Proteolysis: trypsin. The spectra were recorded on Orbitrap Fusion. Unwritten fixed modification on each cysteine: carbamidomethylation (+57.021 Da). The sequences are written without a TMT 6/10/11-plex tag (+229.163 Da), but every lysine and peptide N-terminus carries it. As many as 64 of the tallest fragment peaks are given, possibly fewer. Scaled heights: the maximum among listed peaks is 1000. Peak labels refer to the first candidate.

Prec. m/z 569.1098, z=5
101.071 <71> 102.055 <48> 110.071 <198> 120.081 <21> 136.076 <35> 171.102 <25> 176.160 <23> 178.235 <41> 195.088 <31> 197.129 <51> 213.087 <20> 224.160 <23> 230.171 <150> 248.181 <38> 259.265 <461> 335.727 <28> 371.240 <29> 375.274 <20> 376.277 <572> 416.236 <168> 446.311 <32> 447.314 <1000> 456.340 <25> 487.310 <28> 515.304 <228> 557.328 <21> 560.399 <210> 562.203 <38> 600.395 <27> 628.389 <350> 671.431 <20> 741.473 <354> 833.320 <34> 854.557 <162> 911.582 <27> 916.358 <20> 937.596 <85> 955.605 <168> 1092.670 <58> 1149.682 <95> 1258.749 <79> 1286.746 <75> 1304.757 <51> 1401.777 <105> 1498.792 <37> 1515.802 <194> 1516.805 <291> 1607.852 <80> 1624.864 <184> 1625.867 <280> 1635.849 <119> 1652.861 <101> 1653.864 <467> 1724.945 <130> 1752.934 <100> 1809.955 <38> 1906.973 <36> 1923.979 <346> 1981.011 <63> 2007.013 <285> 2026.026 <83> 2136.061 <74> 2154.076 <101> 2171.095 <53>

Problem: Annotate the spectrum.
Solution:
mz,ion
447.314,y2
376.277,y1
741.473,b5
628.389,b4
1923.979,b16
2007.013,b17-H2O
515.304,b3
560.399,y3
110.071,H immonium
955.605,b7
416.236,b2
854.557,b6
230.171,cleaved tag
1635.849,b13-NH3
2154.076,b18
1652.861,b13
1149.682,b9
937.596,b7-H2O
1258.749,a10
1286.746,b10
2136.061,b18-H2O
101.071,Q immonium
1092.670,b8
102.055,E immonium
1498.792,b12-NH3
1906.973,b16-NH3
195.088,int HG
487.310,a3
600.395,a4
224.160,y2^2
671.431,y4-NH3

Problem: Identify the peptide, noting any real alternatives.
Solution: ADVILLTHGHNDHVGDTEQIAK
Reliability: very high
Other possibilities: none

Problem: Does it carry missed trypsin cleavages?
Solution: It has none.

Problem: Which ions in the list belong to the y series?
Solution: y1, y2 and y3.

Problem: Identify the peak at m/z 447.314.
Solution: The identity of the m/z 447.314 peak is y2: the last 2 residues (AK), charge 1+.

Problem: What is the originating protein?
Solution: UPF0173 metal-dependent hydrolase YtkL (ytkL, Q795U4), residues 41 to 62.